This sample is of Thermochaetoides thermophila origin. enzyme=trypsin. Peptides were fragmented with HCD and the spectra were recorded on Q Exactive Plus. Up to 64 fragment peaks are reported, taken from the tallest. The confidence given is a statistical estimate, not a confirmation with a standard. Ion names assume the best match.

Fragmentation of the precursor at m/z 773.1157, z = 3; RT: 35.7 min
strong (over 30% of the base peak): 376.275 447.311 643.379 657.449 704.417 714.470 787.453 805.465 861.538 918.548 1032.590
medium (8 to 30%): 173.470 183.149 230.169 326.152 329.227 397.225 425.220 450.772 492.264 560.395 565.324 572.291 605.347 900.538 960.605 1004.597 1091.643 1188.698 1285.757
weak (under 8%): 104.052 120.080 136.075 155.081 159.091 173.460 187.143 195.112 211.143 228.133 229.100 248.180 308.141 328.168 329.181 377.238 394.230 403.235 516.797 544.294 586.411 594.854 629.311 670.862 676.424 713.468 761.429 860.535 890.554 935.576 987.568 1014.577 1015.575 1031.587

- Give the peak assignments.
  376.275 (y1+), 447.311 (y2+), 560.395 (y3+), 657.449 (y4+), 329.227 (y4++), 714.470 (y5+), 861.538 (y6+), 960.605 (y7+), 1091.643 (y8+), 1188.698 (y9+), 594.854 (y9++), 1285.757 (y10+), 643.379 (y10++), 377.238 (b1+), 492.264 (b2+), 605.347 (b3+), 704.417 (b4+), 805.465 (b5+), 918.548 (b6+), 1032.590 (b7+), 787.453 (b5-H2O+), 900.538 (b6-H2O+), 1014.577 (b7-H2O+), 676.424 (a4+), 890.554 (a6+), 1004.597 (a7+), 155.081 (int(GP)), 183.149 (int(PL-CO)), 195.112 (int(PP)), 211.143 (int(PL)), 228.133 (int(IN)), 229.100 (int(PM)), 326.152 (int(PPM)), 328.168 (int(PMV)), 329.181 (int(TIN)), 425.220 (int(PPMV)), 572.291 (int(PPMVF)), 629.311 (int(PPMVFG)), 104.052 (immonium M), 120.080 (immonium F), 230.169 (whole tag)

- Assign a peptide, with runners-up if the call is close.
  [+229.1629]-FDLVTINPPMVFGPLAK[+229.1629] - secure, 99%